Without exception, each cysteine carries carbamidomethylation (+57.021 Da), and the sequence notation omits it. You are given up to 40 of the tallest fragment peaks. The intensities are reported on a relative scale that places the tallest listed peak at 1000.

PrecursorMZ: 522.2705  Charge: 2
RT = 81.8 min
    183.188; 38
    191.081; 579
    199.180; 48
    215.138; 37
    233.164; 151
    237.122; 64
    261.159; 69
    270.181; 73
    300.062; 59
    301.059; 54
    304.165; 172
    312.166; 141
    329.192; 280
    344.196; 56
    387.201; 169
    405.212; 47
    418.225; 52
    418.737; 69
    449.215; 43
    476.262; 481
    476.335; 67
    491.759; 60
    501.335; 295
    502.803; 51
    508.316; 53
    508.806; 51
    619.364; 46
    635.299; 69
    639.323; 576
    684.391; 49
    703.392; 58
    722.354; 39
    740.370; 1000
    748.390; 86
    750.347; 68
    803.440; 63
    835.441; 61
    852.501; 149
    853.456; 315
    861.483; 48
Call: [+43.0058]-FLTYFPGR, secure, 99%
PTMs: carbamylation on the N-terminus; Calculated mass: 1042.5236 Da; Share of listed intensity explained: 67%; Neutral mass: 1042.526 Da
Assigned peaks: 191.08 -> b1; 215.14 -> internal LT; 304.17 -> b2; 312.17 -> y3-NH3; 329.19 -> y3; 387.20 -> b3-H2O; 405.21 -> b3; 418.23 -> y7-H2O++; 476.26 -> y4; 639.32 -> y5; 722.35 -> y6-H2O; 740.37 -> y6; 835.44 -> y7-H2O; 853.46 -> y7

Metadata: Sampled organism(s): Homo sapiens. Sample conditions: strain: BT-474; material: cultured breast cancer cells; extract: full proteome, hydrophilic strong anion exchange fractionation; fraction: 11. Enzyme: trypsin. Precursor fragmentation: HCD.